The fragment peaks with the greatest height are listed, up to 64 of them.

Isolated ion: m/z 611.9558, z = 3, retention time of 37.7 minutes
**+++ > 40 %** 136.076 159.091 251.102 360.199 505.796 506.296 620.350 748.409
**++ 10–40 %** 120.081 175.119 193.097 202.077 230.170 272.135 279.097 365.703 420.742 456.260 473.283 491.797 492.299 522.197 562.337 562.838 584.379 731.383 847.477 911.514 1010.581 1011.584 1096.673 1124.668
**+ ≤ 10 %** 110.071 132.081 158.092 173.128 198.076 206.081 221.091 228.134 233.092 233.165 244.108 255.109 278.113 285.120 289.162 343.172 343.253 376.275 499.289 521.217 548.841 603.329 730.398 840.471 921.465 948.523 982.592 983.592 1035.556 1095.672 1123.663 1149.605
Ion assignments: y1 +R at 175.119; y2 +N at 289.162; y3 +A at 360.199; y4 +L at 473.283; y5 +F at 620.350; y6 +Q at 748.409; y7 +V at 847.477; y8 +T at 948.523; y9 +S at 1035.556; y10 +N at 1149.605; b2 +DY at 279.097; b4 +WG at 522.197; y1-NH3 at 158.092; y2-NH3 at 272.135; y3-NH3 at 343.172; y4-NH3 at 456.260; y5-NH3 at 603.329; y6-NH3 at 731.383; a2 at 251.102; internal GY-CO at 193.097; internal GY at 221.091; internal VQ at 228.134; internal WG at 244.108; internal YN at 278.113; internal WGYN at 521.217; imm F at 120.081; imm Y at 136.076; imm W at 159.091
Ranking:
* DYWGYNSTVQFLANR, 99%
Calculated mass: 1832.8482 Da
Mass error: -1.4 ppm
Bonds covered: 12 of 14
Neutral mass: 1832.846 Da

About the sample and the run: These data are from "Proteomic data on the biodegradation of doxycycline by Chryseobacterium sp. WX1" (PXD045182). The sample was taken from Chryseobacterium sp. P567. Cells lysed in 8 M urea/1% SDS with sonication, BCA quantified, reduced, alkylated, digested; peptides TMT-labelled, pooled, fractionated by high-pH C18 UPLC; fractions analysed on Orbitrap Exploris 480. Recorded for this sample: strain: WX1; material: cells; time: 24 h; medium: doxycycline degradation medium. Enzyme: trypsin. Fragmentation was carried out by HCD, with Orbitrap Exploris 480 as the instrument.